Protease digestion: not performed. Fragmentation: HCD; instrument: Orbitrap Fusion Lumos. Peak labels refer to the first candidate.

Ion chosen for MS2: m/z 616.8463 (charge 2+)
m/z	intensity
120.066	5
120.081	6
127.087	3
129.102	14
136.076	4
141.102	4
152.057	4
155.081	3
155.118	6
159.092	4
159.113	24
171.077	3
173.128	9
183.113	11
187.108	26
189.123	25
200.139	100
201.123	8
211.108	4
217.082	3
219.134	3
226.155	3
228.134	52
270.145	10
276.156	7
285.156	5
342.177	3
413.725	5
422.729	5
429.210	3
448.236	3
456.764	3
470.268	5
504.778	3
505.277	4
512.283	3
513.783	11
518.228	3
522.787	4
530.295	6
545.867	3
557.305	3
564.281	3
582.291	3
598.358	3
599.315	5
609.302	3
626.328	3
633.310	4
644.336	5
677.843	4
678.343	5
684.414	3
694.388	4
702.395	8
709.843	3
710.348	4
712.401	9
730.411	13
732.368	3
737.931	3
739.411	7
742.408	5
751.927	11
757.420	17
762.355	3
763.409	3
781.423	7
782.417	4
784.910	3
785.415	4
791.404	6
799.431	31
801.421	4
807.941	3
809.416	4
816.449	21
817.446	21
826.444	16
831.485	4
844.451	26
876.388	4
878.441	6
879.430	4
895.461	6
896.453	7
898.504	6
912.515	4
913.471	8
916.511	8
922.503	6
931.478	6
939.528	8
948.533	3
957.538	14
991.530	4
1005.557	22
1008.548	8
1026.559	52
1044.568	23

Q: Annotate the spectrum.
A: 159.113 internal SV-CO, 173.128 internal SI-CO, 183.113 internal SI-H2O, 187.108 internal SV, 189.123 y2, 200.139 a2, 201.123 internal SI, 211.108 b2-NH3, 228.134 b2, 276.156 y3, 285.156 b3, 342.177 b4, 413.725 b9-H2O++, 422.729 b9++, 429.210 b5, 470.268 b10-H2O++, 513.783 b11-H2O++, 522.787 b11++, 557.305 b6, 626.328 b7-H2O, 644.336 b7, 739.411 b8-H2O, 757.420 b8, 826.444 b9-H2O, 844.451 b9, 939.528 b10-H2O, 948.533 y10, 957.538 b10, 1005.557 y11, 1026.559 b11-H2O, 1044.568 b11

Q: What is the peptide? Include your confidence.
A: NLGGSKSISISVA, 99%

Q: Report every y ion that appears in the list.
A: y2, y3, y10 and y11.

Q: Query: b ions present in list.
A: b2, b3, b4, b5, b6, b7, b8, b9, b10 and b11.

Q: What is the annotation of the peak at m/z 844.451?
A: m/z 844.451 is labelled b9, which refers to the first 9 residues (NLGGSKSIS), charge 1+.

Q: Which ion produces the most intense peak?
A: m/z 200.139 is labelled a2, which refers to the first 2 residues (NL), charge 1+, minus CO.